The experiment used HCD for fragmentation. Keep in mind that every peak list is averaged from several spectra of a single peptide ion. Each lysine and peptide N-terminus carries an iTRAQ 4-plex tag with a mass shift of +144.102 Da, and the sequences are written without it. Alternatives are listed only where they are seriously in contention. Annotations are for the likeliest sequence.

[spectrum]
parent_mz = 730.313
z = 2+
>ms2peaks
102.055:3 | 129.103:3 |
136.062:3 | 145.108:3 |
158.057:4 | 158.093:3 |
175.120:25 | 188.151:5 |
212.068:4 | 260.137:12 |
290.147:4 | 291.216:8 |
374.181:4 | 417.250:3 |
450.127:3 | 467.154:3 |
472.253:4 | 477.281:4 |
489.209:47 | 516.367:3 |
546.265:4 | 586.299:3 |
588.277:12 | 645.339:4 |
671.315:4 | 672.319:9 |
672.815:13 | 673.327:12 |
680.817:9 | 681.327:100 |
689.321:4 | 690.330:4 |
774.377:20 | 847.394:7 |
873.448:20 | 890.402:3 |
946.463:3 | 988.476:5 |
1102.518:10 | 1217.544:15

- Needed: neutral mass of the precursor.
  The m/z less the proton mass (1.00728), all multiplied by 2, is 1458.611 Da.

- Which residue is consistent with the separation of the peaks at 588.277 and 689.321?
  The gap is 101.044, which matches threonine (T), residue mass 101.048.

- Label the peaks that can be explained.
  175.120 y1 +R | 290.147 y2 +D | 260.137 b1 +D | 374.181 b2 +N | 489.209 b3 +D | 588.277 b4 +V | 689.321 b5 +T | 890.402 b7 +SN | 158.093 y1-NH3 | 472.253 y4-H3PO4 | 586.299 y5-H3PO4 | 673.327 y6-H3PO4 | 774.377 y7-H3PO4 | 873.448 y8-H3PO4 | 988.476 y9-H3PO4 | 1102.518 y10-H3PO4 | 671.315 b5-H2O | 681.327 prec-H3PO4 2+ | 145.108 cleaved tag

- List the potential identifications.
  DNDVTSNLS[+79.9663]DR 0.99

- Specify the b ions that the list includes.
  b1, b2, b3, b4, b5 and b7.